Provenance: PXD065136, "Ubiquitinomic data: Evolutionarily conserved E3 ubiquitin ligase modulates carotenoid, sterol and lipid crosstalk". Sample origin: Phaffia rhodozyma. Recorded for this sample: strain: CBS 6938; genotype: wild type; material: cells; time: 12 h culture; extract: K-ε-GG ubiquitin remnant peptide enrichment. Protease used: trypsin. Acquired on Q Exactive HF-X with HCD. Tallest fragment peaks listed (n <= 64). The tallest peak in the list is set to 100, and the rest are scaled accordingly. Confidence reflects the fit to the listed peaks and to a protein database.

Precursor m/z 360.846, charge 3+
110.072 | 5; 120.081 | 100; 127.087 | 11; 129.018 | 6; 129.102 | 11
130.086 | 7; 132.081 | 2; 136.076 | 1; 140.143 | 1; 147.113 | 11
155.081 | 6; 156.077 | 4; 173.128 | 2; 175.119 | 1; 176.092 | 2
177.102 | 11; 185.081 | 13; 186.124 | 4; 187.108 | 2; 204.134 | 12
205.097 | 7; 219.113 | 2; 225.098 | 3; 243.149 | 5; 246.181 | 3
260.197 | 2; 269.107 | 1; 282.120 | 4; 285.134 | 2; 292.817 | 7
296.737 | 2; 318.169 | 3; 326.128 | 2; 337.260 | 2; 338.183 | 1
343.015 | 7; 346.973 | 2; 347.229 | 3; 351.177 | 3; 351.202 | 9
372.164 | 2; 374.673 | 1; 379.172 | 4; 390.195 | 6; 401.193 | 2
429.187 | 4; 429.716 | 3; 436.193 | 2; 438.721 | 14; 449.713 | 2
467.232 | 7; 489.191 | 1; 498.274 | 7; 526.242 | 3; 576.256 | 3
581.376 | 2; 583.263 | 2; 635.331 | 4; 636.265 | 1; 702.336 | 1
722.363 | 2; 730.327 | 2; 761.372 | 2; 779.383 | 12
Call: FGPGSHFFGK
Match confidence: confident
Alternative assignments: nothing close
Mods: none
Molecular formula: C53H69N13O12
Calculated monoisotopic mass: 1079.5189 Da
Bond coverage: 9 of 9
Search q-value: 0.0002
Protein match: cystathionine gamma-synthase (A0A0F7SSX0)
Position in protein: 350-359
Taxon: Phaffia rhodozyma
Stretches of unproven order: none
Peak annotations: 110.07 = imm. H | 120.08 = imm. F | 127.09 = internal-GP-CO | 129.10 = y1-H2O | 130.09 = y1-NH3 | 147.11 = y1 | 155.08 = internal-GP | 177.10 = a2 | 186.12 = y2-H2O | 187.11 = y2-NH3 | 204.13 = y2 | 205.10 = b2 | 225.10 = internal-SH | 282.12 = internal-GSH | 285.13 = internal-HF | 292.82 = y8+++ | 318.17 = y5++ | 351.20 = y3 | 372.16 = internal-SHF | 379.17 = internal-PGSH | 390.20 = y7++ | 429.19 = internal-GSHF | 429.72 = y8-H2O++ | 438.72 = y8++ | 467.23 = y9++ | 498.27 = y4 | 526.24 = internal-PGSHF | 583.26 = b6 | 635.33 = y5 | 702.34 = a7 | 722.36 = y6 | 730.33 = b7 | 761.37 = y7-H2O | 779.38 = y7